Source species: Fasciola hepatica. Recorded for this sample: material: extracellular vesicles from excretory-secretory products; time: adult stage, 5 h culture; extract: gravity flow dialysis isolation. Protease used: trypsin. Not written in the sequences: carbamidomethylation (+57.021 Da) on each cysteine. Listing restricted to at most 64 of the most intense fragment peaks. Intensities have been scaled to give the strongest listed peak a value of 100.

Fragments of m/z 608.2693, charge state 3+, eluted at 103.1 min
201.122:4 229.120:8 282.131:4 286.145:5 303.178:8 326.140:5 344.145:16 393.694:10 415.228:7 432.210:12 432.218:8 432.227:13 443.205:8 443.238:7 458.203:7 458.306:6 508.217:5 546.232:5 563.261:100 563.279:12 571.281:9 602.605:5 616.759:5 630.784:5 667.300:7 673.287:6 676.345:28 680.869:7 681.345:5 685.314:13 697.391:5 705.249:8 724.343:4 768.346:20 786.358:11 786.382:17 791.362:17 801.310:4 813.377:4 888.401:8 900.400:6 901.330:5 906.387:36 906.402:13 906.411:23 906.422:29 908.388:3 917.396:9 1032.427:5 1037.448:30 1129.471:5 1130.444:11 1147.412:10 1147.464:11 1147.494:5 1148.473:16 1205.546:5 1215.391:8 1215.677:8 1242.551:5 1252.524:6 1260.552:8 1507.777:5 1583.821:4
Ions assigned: 303.178 (y2 +QR) | 432.218 (y3 +E) | 563.261 (y4 +M) | 282.131 (y4(2+)) | 676.345 (y5 +I) | 791.362 (y6 +D) | 906.402 (y7 +D) | 1037.448 (y8 +M) | 1252.524 (y10 +NT) | 229.120 (b2 +ID) | 344.145 (b3 +D) | 443.205 (b4 +V) | 571.281 (b5 +Q) | 685.314 (b6 +N) | 786.358 (b7 +T) | 917.396 (b8 +M) | 1032.427 (b9 +D) | 1147.464 (b10 +D) | 1260.552 (b11 +I) | 546.232 (y4-NH3) | 888.401 (y7-H2O) | 326.140 (b3-H2O) | 667.300 (b6-H2O) | 768.346 (b7-H2O) | 1130.444 (b10-NH3) | 1242.551 (b11-H2O) | 201.122 (a2) | 602.605 (precursor-NH3(3+))
Plausible peptides:
* IDDVQNTMDDIMEQR [99%]
Modifications: none | Calculated monoisotopic mass: 1821.7873 Da | Precursor error: -0.7 ppm | Bonds covered: 12 of 14 | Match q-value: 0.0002 | Protein: Charged multivesicular body protein 4Ba (D915_006367, A0A4E0RNX6) | Protein positions: 121-135 | Precursor neutral mass: 1821.786 Da